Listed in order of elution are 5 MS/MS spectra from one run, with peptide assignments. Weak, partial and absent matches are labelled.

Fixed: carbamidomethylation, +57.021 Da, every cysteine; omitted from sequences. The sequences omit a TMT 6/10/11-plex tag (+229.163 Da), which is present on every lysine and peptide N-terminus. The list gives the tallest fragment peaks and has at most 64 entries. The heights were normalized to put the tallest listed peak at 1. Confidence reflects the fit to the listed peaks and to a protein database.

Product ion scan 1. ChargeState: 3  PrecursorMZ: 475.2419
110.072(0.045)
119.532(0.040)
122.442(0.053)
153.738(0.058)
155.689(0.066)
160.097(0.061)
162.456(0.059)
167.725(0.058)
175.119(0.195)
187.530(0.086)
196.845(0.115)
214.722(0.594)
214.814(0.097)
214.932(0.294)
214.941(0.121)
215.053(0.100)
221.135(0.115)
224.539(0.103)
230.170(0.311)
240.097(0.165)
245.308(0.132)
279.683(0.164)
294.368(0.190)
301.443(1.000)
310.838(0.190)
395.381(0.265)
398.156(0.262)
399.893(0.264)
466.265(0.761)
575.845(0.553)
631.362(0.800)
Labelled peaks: no ion series assigned
Potential peptides: none found

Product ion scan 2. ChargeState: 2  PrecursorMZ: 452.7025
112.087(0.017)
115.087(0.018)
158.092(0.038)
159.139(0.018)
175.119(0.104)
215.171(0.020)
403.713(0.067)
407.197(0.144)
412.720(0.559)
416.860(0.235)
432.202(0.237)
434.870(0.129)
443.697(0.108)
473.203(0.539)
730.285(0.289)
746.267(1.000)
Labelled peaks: no ion series assigned
Potential peptides: not identified

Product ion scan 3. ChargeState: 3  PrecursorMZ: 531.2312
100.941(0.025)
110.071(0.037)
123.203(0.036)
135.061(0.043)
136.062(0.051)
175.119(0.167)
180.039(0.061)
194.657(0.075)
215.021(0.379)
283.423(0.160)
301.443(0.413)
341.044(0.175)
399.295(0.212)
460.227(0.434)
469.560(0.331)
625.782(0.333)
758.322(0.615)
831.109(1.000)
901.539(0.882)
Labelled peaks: no ion series assigned
Potential peptides: no reliable match

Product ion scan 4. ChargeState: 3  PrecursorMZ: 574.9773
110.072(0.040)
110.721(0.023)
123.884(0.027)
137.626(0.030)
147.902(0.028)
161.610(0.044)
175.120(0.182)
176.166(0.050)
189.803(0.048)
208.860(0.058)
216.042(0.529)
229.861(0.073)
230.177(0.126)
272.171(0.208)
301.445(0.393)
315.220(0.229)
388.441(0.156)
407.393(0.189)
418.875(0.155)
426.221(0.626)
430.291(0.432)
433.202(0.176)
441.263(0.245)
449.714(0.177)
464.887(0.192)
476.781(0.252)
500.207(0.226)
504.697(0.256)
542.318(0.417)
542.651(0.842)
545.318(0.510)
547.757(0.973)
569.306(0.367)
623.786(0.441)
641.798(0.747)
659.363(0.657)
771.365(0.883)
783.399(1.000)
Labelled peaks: y1 +R at 175.120 | y2 +P at 272.171 | y3²⁺ +K at 315.220 | y5²⁺ +HD at 441.263 | y6²⁺ +A at 476.781 | b4 at 771.365 | parent-H3PO4³⁺ at 542.318 | parent-NH3³⁺ at 569.306 | imm. H at 110.072 | imm. Y(ph) at 216.042
Potential peptides:
1. Y[Phospho]VAQAHDKPR, 0.45

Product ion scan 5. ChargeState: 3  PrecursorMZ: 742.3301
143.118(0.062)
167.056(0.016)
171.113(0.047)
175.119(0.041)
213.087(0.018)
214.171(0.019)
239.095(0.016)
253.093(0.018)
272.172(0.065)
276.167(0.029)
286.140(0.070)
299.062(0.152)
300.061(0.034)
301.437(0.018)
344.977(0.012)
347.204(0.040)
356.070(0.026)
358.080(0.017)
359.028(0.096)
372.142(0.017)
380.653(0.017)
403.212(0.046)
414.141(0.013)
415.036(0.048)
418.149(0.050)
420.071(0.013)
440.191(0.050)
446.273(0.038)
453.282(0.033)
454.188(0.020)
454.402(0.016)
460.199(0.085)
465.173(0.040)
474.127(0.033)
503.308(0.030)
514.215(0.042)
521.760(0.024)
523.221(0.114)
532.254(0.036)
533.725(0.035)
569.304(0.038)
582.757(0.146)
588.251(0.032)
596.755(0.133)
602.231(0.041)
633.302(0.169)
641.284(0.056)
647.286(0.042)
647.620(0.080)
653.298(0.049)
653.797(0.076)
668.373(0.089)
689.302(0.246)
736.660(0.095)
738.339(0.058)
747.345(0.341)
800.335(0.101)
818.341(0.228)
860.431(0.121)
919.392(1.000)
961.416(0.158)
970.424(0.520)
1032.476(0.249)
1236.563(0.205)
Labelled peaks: no ion series assigned
Potential peptides: none found

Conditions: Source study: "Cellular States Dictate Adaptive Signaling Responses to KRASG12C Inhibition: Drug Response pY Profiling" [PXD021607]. The sample comes from Homo sapiens. The study asks how KRAS G12C mutant lung cancer cell lines adapt their signaling after short-term treatment with the covalent KRAS G12C inhibitor ARS-1620. Phosphotyrosine peptides from untreated and treated cell lines were enriched, TMT-multiplexed and profiled to compare signaling between epithelial and mesenchymal subtypes. The sample: material: KRAS G12C lung cancer cell lines; genotype: KRAS G12C; extract: phosphotyrosine peptide enrichment (anti-pY-1000 and IMAC). Peptides were produced with trypsin as the protease. The measurements were made on Q Exactive.